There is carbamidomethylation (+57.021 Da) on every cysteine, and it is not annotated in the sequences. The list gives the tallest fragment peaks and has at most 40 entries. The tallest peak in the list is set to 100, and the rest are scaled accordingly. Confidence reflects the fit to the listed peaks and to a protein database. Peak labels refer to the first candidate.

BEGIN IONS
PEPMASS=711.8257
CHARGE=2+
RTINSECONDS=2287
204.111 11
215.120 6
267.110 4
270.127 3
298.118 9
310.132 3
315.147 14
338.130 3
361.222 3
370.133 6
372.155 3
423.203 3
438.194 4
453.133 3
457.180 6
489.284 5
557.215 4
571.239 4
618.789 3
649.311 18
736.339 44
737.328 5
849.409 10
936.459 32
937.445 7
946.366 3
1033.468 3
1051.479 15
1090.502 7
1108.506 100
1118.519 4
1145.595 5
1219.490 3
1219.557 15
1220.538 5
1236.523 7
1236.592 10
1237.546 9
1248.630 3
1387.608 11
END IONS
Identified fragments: 361.222 -> y3 | 489.284 -> y4 | 649.311 -> y5 | 736.339 -> y6 | 849.409 -> y7 | 936.459 -> y8 | 1051.479 -> y9 | 1108.506 -> y10 | 618.789 -> y11(2+) | 315.147 -> b2 | 1033.468 -> y9-H2O | 1090.502 -> y10-H2O | 1219.557 -> y11-NH3 | 298.118 -> b2-NH3
Top candidate: WQGDSLSCQSVR [firm]
PTMs: only the fixed ones | Error: +0.8 ppm | Matched intensity: 68% | Observed mass: 1421.637 Da | Stretches of unproven order: S10-R12

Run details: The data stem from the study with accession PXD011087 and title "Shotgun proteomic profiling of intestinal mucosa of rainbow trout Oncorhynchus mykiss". Biological source: Oncorhynchus mykiss. The protease used was trypsin. Data were collected on TripleTOF 5600.